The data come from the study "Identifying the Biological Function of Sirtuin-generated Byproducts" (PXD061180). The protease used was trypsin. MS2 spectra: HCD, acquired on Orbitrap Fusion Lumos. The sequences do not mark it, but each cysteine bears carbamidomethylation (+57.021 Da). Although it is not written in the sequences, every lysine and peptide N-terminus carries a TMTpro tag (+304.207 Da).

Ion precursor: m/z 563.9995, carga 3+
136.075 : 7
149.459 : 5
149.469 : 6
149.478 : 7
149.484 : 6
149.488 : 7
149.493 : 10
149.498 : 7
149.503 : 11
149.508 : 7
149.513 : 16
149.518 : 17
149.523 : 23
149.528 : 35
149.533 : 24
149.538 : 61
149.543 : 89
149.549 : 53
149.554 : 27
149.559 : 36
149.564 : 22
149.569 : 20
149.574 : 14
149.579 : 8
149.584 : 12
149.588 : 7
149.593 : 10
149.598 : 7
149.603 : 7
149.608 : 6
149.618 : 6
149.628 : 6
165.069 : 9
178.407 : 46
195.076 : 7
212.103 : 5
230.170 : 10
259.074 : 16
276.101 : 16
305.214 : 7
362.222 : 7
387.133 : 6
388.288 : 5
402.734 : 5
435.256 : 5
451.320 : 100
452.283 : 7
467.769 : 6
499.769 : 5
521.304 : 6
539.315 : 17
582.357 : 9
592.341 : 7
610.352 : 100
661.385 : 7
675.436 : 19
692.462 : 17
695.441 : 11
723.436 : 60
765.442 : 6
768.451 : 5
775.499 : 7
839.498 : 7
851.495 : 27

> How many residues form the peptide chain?
9 amino acid residues.

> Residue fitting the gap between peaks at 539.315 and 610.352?
A gap of 71.037 fits alanine (A), residue mass 71.037.

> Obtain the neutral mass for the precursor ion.
Neutral mass: 1688.977 Da; formula: (m/z − 1.00728) × 3.

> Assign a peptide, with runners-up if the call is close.
FSAIQM(+15.99)QLK
Posterior probability: 99%

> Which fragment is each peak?
305.214 → whole tag
451.320 → y1
452.283 → b1
521.304 → b2-H2O
539.315 → b2
582.357 → a3
592.341 → b3-H2O
610.352 → b3
675.436 → y3-NH3
692.462 → y3
695.441 → a4
723.436 → b4
775.499 → y4-CH4SO
839.498 → y4
851.495 → b5

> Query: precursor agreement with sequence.
The mass error is -0.8 ppm, as the calculated m/z is 564.0000.

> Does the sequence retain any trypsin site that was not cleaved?
No, none.